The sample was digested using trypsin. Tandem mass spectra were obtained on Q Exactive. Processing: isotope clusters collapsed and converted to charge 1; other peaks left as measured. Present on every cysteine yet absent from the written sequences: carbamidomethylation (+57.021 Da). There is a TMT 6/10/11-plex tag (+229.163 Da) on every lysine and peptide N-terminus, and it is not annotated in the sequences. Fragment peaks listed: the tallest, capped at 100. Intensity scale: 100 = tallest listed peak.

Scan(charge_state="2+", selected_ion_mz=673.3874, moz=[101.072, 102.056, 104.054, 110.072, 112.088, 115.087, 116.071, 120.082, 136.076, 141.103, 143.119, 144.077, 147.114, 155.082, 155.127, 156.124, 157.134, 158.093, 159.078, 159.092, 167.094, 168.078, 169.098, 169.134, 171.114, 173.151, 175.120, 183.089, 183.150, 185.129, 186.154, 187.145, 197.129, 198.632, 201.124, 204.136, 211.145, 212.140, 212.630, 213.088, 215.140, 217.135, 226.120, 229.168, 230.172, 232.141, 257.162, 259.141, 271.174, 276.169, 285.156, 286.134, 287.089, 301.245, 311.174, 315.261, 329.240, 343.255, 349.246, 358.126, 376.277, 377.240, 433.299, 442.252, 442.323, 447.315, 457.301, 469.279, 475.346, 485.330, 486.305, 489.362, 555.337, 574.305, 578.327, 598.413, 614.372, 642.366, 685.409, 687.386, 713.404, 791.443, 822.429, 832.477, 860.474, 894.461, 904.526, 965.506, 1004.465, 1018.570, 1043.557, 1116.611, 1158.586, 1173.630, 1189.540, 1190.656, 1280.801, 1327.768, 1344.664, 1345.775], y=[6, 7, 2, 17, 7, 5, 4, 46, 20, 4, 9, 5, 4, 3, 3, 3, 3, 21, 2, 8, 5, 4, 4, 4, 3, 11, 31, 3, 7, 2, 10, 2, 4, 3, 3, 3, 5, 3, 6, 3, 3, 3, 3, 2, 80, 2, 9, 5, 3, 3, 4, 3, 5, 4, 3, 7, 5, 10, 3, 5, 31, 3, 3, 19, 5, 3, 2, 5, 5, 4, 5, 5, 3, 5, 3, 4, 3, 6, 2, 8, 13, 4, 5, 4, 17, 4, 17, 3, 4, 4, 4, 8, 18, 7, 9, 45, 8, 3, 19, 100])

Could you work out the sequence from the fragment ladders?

Charge 2+ and m/z 673.3874 put the neutral mass of the precursor at 1344.760 Da.

The y series is read from the C-terminus and starts from water plus a proton (19.018):
y1 175.120: +156.102 = R
y2 276.169: +101.049 = T
y4 486.305: +210.136 = possibly L/I + P (order not shown)
y 791.443: +305.138 = unidentified residues
y 904.526: +113.083 = L/I
MH+ - last y ion: 441.24 = possibly D + P, after taking off the terminal +229.16 (order not shown)

b-ion ladder, read starting at the N-terminus, from a single proton (1.007):
b2 442.252: +441.245 = possibly D + P, after taking off the terminal +229.16 (order not shown)
b3 555.337: +113.085 = L/I
b4 642.366: +87.029 = S
b5 713.404: +71.038 = A
b6 860.474: +147.070 = F

Partial sequence: [gap 441.245]LSAF[gap 210.136]TR. Leu and Ile weigh the same, so both are written L.

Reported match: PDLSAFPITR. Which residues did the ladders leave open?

(tmt)-PD accounts for the 441.245 gap (calc. 441.243).
PI accounts for the 210.136 gap (calc. 210.137).
The whole peptide comes to 1344.760 Da, against 1344.760 measured.

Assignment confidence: 0.99
Assigned peaks: 112.088 R-NH3 immonium, 120.082 F immonium, 158.093 y1-NH3, 175.120 y1, 230.172 whole tag, 259.141 y2-NH3, 276.169 y2, 442.252 b2, 469.279 y4-NH3, 486.305 y4, 555.337 b3, 614.372 a4, 642.366 b4, 685.409 a5, 687.386 y6-NH3, 713.404 b5, 791.443 y7, 832.477 a6, 860.474 b6, 904.526 y8, 1345.775 precursor